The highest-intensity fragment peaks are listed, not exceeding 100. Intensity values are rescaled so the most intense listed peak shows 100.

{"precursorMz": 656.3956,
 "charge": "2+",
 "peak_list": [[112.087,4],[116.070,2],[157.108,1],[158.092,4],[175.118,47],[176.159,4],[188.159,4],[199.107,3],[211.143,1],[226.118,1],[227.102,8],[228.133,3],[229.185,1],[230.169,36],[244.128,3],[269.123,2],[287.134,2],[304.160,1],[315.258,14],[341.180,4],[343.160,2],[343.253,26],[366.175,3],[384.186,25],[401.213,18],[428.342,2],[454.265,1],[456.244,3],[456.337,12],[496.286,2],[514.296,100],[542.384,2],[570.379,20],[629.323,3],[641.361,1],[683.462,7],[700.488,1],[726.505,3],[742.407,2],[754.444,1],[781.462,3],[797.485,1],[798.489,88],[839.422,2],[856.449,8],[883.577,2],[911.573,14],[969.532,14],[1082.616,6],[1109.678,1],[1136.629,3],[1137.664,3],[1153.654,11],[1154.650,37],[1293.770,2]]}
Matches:
- [TMT6plex]-LLNIDIPER (confidence 0.99)
Modifications: a TMT 6/10/11-plex tag on the N-terminus; Elemental formula: C56[13C]4H103N14[15N]O17; Theoretical neutral mass: 1310.7761 Da; Precursor error: +0.4 ppm; Cleavages seen: 8 of 8; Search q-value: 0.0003; Source protein: Complex I-49kD (NEMVEDRAFT_v1g110807, A7SAD2); Protein positions: 107-115; Measured neutral mass: 1310.777 Da
Fragment ions: {"R-NH3 immonium": 112.087, "y1-H2O": 157.108, "y1-NH3": 158.092, "y1": 175.118, "int(PE-CO)": 199.107, "int(IP)": 211.143, "int(PE)": 227.102, "int(LN)": 228.133, "tag ion": 230.169, "y2-NH3": 287.134, "y2": 304.160, "a1": 315.258, "int(NID)": 343.160, "b1": 343.253, "y3-NH3": 384.186, "y3": 401.213, "a2": 428.342, "int(LNID)": 456.244, "b2": 456.337, "y4-H2O": 496.286, "y4": 514.296, "a3": 542.384, "b3": 570.379, "y5": 629.323, "b4": 683.462, "y6": 742.407, "b5-NH3": 781.462, "b5": 798.489, "y7-NH3": 839.422, "y7": 856.449, "a6": 883.577, "b6": 911.573, "y8": 969.532, "a8": 1109.678, "b8": 1137.664}

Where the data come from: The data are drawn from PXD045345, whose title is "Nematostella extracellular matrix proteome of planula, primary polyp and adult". Sample organism: Nematostella vectensis. The study defines the extracellular matrix proteome (matrisome) of the sea anemone Nematostella vectensis and how it changes across life stages. Decellularized mesoglea from planula larvae (3 dpf), primary polyps (10 dpf) and adults was analysed in biological triplicates by TMT9plex quantitative proteomics with high pH fractionation. The sample: material: decellularized mesoglea (extracellular matrix). Enzyme: trypsin. The spectra were recorded on Q Exactive.